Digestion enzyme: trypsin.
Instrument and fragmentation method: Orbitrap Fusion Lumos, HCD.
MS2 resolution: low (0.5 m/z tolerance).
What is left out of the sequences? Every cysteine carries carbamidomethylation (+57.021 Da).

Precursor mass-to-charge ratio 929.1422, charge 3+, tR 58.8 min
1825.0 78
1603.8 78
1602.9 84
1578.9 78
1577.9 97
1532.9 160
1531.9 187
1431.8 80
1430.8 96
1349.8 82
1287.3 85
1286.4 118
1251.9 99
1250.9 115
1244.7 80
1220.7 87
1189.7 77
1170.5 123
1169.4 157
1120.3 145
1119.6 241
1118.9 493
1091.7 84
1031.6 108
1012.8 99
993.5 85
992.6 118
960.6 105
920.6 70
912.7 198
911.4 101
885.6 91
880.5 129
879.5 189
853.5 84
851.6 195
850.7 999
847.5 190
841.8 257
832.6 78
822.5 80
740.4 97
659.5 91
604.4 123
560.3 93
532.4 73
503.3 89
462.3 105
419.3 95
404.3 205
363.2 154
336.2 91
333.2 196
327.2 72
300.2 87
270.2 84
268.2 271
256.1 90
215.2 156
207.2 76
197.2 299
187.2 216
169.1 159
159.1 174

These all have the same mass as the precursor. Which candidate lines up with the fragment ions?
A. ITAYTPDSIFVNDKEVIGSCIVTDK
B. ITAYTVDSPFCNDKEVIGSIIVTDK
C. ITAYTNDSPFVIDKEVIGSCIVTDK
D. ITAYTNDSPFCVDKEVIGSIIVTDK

A
Count the b and y ions that match: 16 for A, 10 for B, 14 for C and 10 for D.

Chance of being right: 99%
Identified fragments: 1118.9 = y(20)^2; 197.2 = b(2)-H2O; 268.2 = b(3)-H2O; 187.2 = a(2); 912.7 = y(16)^2; 879.5 = y(8); 1169.4 = y(21)^2; 215.2 = b(2); 363.2 = y(3); 880.5 = y(8) iso1; 992.6 = y(9); 1286.4 = y(23)^2; 1250.9 = y(22)^2; 462.3 = y(4); 1012.8 = y(18)^2; 1577.9 = y(14); 1220.7 = y(11); 993.5 = y(9) iso1; 1091.7 = y(10); 822.5 = y(7); 1578.9 = y(14) iso1; 832.6 = b(8)-NH3; 532.4 = b(5)-H2O